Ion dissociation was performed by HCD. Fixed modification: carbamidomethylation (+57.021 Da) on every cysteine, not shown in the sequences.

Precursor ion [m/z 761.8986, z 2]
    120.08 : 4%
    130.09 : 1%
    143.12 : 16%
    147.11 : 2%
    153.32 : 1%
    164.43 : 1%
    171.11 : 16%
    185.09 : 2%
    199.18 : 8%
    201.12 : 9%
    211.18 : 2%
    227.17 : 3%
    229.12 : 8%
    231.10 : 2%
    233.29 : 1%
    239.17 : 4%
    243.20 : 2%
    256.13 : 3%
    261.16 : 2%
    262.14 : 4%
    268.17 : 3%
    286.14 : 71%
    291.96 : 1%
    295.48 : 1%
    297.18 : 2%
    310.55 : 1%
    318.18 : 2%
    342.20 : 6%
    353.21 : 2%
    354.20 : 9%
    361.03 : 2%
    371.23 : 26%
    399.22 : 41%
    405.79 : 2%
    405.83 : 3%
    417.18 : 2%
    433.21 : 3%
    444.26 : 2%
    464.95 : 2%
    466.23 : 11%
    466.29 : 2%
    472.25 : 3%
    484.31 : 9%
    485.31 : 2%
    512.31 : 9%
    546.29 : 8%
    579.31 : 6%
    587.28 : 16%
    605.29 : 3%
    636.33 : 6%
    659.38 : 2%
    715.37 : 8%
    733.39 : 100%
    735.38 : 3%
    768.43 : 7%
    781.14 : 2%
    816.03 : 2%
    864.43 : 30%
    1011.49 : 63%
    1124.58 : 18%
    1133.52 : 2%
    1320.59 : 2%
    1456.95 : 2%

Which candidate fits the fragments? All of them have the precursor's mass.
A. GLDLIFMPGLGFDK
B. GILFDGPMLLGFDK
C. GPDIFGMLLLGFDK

(A)

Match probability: 99%
Fragment ions: y1 147.11; y2 262.14; y4 466.23; y5 579.31; y6 636.33; y7 733.39; y8 864.43; y9 1011.49; y10 1124.58; b2 171.11; b3 286.14; b4 399.22; b5 512.31; b6 659.38; y1-NH3 130.09; y7-H2O 715.37; a2 143.12; a4 371.23; a5 484.31; int LI-CO 199.18; int LD-CO 201.12; int LI 227.17; int LD 229.12; int IF 261.16; int PGL 268.17; int LGF 318.18; int LDL 342.20; int LGFD 433.21; int PGLGF 472.25; int PGLGFD 587.28; immonium F 120.08